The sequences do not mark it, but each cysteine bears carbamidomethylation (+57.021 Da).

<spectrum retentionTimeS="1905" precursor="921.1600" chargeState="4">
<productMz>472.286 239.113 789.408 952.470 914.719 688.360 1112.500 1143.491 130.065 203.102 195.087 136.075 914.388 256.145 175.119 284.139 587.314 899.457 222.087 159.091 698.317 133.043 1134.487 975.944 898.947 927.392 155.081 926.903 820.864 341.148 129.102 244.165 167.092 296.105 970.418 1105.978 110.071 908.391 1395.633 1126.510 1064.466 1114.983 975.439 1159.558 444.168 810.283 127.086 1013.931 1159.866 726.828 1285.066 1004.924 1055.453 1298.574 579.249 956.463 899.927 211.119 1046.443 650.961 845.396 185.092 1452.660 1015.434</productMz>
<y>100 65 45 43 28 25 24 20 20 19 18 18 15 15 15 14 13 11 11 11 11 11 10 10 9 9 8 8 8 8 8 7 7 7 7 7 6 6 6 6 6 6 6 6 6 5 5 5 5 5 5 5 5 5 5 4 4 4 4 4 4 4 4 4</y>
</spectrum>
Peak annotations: 175.12 is y(1), 472.29 is y(4), 587.31 is y(5), 688.36 is y(6), 789.41 is y(7), 952.47 is y(8), 1112.50 is y(9), 1298.57 is y(10), 1395.63 is y(11), 698.32 is y(11)^2+, 1452.66 is y(12), 726.83 is y(12)^2+, 239.11 is b(2), 579.25 is b(6), 820.86 is b(14)^2+, 926.90 is b(16)^2+, 970.42 is b(17)^2+, 1013.93 is b(18)^2+, 1064.47 is b(19)^2+, 1114.98 is b(20)^2+, 1143.49 is b(21)^2+, 1285.07 is b(23)^2+, 1046.44 is b(10)-NH3, 1004.92 is b(18)-H2O^2+, 1055.45 is b(19)-H2O^2+, 1105.98 is b(20)-H2O^2+, 1134.49 is b(21)-H2O^2+, 211.12 is a(2), 127.09 is int(PG-CO), 155.08 is int(PG), 185.09 is int(TT-H2O), 203.10 is int(TT), 256.15 is int(PW-CO), 284.14 is int(PW), 444.17 is int(PWC), 110.07 is immonium H, 133.04 is immonium C(cam), 136.08 is immonium Y, 159.09 is immonium W
First choice: THPGADLQENFCRNPDSSTTGPWCYTTDPTVR selected as M+1 (prob. 90%)
PTMs: only the fixed ones; Molecular formula: C155H230N46O55S2; Monoisotopic mass: 3679.6056 Da; Species: Homo sapiens

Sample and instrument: The sample was obtained from Homo sapiens. Recorded for this sample: material: urine; clinical group: healthy; extract: protein fraction (ultrafiltration retentate, digested); fraction: fraction 7-9; method: LC-MS/MS, Q Exactive. The spectra were recorded with HCD fragmentation.